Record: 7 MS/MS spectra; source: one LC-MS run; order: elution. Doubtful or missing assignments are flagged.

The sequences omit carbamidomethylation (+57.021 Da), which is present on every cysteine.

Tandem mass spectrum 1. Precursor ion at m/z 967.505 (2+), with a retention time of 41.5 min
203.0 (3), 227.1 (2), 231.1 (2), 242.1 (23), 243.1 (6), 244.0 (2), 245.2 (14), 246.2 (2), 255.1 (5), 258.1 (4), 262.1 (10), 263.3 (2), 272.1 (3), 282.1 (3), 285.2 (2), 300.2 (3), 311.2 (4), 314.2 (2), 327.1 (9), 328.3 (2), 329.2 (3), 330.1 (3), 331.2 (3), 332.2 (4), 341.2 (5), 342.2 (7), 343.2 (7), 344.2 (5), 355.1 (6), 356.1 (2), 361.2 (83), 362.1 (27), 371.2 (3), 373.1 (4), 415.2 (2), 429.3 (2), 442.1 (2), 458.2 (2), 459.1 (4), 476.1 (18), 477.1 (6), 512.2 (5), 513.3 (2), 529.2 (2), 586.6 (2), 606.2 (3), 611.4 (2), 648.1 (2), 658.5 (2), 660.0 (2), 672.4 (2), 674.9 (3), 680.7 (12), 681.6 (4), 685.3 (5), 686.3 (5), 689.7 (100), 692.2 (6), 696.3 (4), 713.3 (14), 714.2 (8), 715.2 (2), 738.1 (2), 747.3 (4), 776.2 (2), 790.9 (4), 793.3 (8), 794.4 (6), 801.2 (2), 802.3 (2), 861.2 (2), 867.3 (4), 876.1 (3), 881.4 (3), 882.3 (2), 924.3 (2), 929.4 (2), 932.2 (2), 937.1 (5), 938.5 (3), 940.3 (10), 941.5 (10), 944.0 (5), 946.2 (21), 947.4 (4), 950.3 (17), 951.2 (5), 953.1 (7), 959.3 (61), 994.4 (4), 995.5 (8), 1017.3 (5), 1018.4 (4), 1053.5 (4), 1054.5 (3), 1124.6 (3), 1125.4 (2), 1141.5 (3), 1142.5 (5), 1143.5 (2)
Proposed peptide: AIGLSDRPALFTSEDVSR
Assignment confidence: very high
Modifications: none
From protein: AB hydrolase superfamily protein YfhM (yfhM, O31581)
Species: Bacillus subtilis
Fragment matches:
242.1: b(3)+
262.1: y(2)+
327.1: a(4)+
355.1: b(4)+
361.2: y(3)+
362.1: y(3)+ 13C
442.1: b(5)+
458.2: y(4)-H2O+
459.1: y(4)-NH3+
476.1: y(4)+
477.1: y(4)+ 13C
529.2: a(6)+
685.3: a(7)+
689.7: y(12)++
692.2: y(6)+
696.3: b(7)-NH3+
713.3: b(7)+
714.2: b(7)+ 13C
776.2: y(7)-NH3+
793.3: y(7)+
881.4: b(9)+
940.3: y(8)+
959.3: precursor-NH3++
994.4: b(10)+
1053.5: y(9)+
1054.5: y(9)+ 13C
1141.5: b(11)+

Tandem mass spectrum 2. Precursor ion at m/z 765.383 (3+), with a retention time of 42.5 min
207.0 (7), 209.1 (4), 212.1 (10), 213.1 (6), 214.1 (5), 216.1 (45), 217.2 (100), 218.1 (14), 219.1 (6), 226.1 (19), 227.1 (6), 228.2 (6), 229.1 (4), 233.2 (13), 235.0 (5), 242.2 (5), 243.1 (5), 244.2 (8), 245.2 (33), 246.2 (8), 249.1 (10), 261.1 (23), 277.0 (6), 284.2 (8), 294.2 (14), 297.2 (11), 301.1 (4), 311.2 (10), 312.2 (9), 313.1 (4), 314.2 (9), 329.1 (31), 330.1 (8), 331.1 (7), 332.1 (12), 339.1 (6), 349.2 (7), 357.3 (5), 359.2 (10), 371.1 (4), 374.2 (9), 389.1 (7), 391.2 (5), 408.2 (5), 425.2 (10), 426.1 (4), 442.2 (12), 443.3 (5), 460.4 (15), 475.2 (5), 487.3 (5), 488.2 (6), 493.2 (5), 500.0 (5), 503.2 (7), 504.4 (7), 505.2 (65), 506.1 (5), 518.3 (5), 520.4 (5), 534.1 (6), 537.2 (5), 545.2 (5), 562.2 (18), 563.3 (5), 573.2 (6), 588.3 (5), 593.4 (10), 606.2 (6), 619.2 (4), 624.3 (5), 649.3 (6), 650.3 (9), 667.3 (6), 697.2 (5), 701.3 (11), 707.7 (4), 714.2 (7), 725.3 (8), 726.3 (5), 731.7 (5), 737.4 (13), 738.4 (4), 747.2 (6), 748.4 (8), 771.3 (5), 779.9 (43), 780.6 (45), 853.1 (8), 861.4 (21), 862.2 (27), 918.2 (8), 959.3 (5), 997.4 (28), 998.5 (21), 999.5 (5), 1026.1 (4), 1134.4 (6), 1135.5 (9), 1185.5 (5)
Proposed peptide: MLSQIYPQAQHPYSFELNK
Assignment confidence: very high
Modifications: none
From protein: 6-carboxy-5,6,7,8-tetrahydropterin synthase (queD, O31676)
Species: Bacillus subtilis
Fragment matches:
217.2: a(2)+
244.2: y(2)-NH3+
245.2: b(2)+
261.1: y(2)+
314.2: b(3)-H2O+
332.1: b(3)+
374.2: y(3)+
442.2: b(4)-H2O+
443.3: b(4)-H2O+ 13C
503.2: y(4)+
573.2: b(5)+
650.3: y(5)+
667.3: y(11)++
737.4: y(6)+
738.4: y(6)+ 13C
779.9: y(13)++ or b(13)++
861.4: y(14)++
918.2: y(15)++
997.4: y(8)+
998.5: y(8)+ 13C

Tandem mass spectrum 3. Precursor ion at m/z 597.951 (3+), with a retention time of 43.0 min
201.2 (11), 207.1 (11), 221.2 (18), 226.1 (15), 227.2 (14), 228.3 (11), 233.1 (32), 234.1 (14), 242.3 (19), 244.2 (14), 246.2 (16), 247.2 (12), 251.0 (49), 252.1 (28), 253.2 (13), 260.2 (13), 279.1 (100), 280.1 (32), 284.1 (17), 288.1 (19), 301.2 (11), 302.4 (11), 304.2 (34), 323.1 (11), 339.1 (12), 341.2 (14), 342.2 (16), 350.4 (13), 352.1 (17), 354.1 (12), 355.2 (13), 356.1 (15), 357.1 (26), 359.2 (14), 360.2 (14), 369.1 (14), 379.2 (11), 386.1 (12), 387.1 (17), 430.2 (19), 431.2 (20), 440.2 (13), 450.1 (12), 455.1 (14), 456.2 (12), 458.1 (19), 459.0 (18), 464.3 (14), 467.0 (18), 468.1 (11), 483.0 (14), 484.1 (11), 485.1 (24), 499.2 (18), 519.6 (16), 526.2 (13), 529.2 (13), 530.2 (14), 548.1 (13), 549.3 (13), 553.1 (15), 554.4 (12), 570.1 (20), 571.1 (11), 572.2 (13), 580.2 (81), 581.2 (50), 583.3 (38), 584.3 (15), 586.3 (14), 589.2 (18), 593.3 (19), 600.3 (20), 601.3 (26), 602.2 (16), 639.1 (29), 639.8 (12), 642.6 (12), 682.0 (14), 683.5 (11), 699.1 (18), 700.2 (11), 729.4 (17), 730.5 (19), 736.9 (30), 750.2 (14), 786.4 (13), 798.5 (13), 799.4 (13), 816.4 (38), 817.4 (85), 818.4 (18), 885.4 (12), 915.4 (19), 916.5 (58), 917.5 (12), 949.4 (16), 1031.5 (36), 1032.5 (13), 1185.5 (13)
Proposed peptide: YGVGMVFFSQKEDER
Assignment confidence: high
Modifications: none
From protein: Glutamate synthase [NADPH] large chain (gltA, P39812)
Species: Bacillus subtilis
Fragment matches:
221.2: b(2)+
304.2: y(2)+
359.2: b(4)-H2O+
548.1: y(4)+
589.2: b(6)-H2O+
593.3: y(9)++
736.9: y(12)++
786.4: y(13)++ or y(6)-H2O+
1185.5: y(9)+

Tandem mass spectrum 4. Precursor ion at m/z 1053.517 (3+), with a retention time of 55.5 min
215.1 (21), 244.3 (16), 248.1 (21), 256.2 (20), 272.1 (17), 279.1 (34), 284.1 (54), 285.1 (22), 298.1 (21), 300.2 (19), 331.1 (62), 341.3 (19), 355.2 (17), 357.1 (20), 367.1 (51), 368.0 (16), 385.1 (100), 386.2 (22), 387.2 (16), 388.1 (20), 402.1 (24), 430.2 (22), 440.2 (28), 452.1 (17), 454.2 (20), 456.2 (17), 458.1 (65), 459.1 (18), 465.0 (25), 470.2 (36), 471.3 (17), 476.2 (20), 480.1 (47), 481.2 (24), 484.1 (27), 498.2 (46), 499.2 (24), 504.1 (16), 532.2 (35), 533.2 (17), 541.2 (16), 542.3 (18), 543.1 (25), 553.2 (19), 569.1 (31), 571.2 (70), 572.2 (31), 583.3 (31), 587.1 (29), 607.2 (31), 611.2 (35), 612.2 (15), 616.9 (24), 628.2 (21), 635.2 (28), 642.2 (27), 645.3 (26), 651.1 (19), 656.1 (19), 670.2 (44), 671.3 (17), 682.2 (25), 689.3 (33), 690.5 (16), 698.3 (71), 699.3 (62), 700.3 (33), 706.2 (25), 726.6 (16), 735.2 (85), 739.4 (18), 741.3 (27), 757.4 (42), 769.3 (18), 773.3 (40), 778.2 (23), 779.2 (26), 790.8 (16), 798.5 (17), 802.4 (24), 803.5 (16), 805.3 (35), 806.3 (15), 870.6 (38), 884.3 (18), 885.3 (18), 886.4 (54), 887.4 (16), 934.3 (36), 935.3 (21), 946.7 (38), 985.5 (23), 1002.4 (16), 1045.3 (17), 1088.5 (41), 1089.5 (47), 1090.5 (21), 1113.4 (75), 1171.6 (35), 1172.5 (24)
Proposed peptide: M[Oxidation]MGEGIAVEPSSGEIVSPAEGEVIQIFHTK
Assignment confidence: low
Other possibilities: MM[Oxidation]GEGIAVEPSSGEIVSPAEGEVIQIFHTK (low)
From protein: Phosphotransferase enzyme IIA component PtsA (ptsA, P50829)
Species: Bacillus subtilis
Fragment matches (first sequence):
248.1: y(2)+
279.1: b(2)+
385.1: y(3)+
386.2: y(3)+ 13C
465.0: b(4)+
504.1: b(5)-H2O+
532.2: y(4)+
635.2: b(6)+
645.3: y(5)+
706.2: b(7)+
773.3: y(6)+
802.4: b(16)++
805.3: b(8)+
806.3: b(8)+ 13C
886.4: y(7)+
887.4: y(7)+ 13C
934.3: b(9)+
935.3: b(9)+ 13C
985.5: y(8)+
1113.4: y(21)++
1171.6: y(10)+
1172.5: y(10)+ 13C

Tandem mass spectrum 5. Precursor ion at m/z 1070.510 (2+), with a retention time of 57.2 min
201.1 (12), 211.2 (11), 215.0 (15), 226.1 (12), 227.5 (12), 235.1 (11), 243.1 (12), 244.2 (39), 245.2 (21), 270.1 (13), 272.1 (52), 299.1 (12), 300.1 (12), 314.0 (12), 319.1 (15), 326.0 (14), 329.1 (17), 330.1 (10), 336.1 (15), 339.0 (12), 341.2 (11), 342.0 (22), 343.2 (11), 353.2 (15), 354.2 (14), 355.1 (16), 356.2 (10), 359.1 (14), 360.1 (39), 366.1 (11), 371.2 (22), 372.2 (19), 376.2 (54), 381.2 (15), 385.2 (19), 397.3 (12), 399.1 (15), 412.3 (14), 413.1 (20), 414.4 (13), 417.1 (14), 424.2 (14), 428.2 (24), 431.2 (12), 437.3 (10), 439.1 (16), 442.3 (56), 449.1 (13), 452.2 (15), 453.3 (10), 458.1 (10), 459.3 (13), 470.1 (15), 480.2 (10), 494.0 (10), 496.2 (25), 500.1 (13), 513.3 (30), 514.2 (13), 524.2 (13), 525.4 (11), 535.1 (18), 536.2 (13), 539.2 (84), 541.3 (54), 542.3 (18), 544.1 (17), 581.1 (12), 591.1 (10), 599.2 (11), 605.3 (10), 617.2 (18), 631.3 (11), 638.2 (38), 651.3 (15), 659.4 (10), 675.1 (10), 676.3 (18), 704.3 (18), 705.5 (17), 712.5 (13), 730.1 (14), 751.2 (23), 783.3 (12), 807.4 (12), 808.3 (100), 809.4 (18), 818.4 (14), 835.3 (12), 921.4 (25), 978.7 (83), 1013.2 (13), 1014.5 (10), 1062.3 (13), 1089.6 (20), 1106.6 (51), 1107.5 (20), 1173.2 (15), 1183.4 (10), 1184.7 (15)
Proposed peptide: EDDVTGILNGIDDTFYQPK
Assignment confidence: high
Modifications: none
From protein: Glycogen synthase (glgA, P39125)
Species: Bacillus subtilis
Fragment matches:
226.1: y(2)-H2O+
244.2: y(2)+
342.0: b(3)-H2O+
355.1: y(3)-NH3+
360.1: b(3)+
372.2: y(3)+
431.2: a(4)+
459.3: b(4)+
599.2: b(6)-H2O+
617.2: b(6)+
783.3: y(6)+

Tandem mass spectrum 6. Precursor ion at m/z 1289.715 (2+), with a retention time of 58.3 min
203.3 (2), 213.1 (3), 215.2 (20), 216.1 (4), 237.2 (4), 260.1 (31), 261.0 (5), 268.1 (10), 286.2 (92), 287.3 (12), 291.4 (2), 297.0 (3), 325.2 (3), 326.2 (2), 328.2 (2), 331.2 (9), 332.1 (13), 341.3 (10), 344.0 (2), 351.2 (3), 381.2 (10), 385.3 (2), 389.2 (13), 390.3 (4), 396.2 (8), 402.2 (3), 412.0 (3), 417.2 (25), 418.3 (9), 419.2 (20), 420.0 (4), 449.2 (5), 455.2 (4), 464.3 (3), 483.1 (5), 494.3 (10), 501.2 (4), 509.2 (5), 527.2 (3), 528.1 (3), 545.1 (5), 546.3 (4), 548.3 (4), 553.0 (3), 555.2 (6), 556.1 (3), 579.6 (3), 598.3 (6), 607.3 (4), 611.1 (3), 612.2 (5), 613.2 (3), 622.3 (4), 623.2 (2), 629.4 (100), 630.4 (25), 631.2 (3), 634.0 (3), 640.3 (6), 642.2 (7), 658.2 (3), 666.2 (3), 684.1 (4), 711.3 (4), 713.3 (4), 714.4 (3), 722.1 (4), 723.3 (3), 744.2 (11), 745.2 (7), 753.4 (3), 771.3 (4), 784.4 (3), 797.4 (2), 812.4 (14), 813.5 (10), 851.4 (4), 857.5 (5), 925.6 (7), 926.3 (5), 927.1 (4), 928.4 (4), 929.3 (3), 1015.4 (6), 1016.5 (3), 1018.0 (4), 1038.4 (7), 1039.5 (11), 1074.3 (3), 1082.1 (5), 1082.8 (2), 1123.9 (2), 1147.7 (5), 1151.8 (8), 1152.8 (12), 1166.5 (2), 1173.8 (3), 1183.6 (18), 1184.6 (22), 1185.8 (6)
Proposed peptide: TLAMKPAVLLLDEPASALDPISNAK
Assignment confidence: very high
Modifications: none
From protein: Phosphate import ATP-binding protein PstB 2 (pstB2, P46341)
Species: Bacillus subtilis
Fragment matches:
215.2: b(2)+
268.1: b(3)-H2O+
286.2: b(3)+
332.1: y(3)+
389.2: a(4)+
402.2: y(4)-NH3+
417.2: b(4)+
418.3: b(4)+ 13C
419.2: y(4)+
420.0: y(4)+ 13C
629.4: y(6)+
630.4: y(6)+ 13C
744.2: y(7)+
745.2: y(7)+ 13C
784.4: a(8)+
812.4: b(8)+
813.5: b(8)+ 13C
857.5: y(8)+
925.6: b(9)+
928.4: y(9)+
929.3: y(9)+ 13C
1015.4: y(10)+
1016.5: y(10)+ 13C
1151.8: b(11)+
1183.6: y(12)+

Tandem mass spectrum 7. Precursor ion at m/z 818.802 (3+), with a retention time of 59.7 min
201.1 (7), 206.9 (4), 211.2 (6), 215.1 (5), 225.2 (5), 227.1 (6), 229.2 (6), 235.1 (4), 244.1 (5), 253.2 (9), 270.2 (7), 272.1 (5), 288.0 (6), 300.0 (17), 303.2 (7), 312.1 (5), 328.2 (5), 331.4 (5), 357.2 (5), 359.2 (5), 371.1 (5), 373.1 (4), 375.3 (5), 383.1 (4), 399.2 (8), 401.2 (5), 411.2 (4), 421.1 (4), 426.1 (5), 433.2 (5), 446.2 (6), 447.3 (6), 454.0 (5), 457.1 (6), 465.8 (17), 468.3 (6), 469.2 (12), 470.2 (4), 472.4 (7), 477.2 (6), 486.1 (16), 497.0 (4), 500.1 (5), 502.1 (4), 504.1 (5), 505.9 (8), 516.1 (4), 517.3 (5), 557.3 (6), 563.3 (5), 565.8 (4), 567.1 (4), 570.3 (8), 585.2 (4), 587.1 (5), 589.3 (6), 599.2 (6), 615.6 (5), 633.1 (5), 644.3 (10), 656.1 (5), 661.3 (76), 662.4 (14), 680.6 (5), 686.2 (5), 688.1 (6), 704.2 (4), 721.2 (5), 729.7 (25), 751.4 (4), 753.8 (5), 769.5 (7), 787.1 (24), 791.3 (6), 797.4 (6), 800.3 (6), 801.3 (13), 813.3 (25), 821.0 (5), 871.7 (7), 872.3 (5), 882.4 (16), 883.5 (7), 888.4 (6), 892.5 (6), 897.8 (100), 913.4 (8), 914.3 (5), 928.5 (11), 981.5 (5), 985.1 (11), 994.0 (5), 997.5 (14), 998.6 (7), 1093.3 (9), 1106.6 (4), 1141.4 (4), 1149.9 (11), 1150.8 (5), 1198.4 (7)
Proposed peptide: RIIYDLRPMALDDLGLIPTLR
Assignment confidence: very high
Modifications: none
From protein: Signal transduction histidine-protein kinase/phosphatase DegS (degS, P13799)
Species: Bacillus subtilis
Fragment matches:
253.2: b(2)-NH3+
300.0: y(5)++
383.1: b(3)+
465.8: b(7)++
469.2: y(4)-NH3+
470.2: y(4)-NH3+ 13C
486.1: y(4)+
644.3: b(5)-NH3+
661.3: b(5)+
662.4: b(5)+ 13C
729.7: b(12)++
769.5: y(7)+
787.1: b(13)++
882.4: y(8)+
883.5: y(8)+ 13C
897.8: y(16)++
913.4: b(7)-NH3+
914.3: b(7)-NH3+ 13C
928.5: b(16)++
985.1: b(17)++
997.5: y(9)+
998.6: y(9)+ 13C
1093.3: y(19)++
1149.9: y(20)++

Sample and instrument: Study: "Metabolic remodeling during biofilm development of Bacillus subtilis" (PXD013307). Species of origin: Bacillus subtilis subsp. subtilis NCIB 3610 = ATCC 6051 = DSM 10. Sample conditions: strain: NCIB 3610; material: pellicle biofilm cells; time: 32 h. Digestion protease: trypsin. Fragmentation type: HCD. The fragment scans are low resolution (about ±0.5 m/z).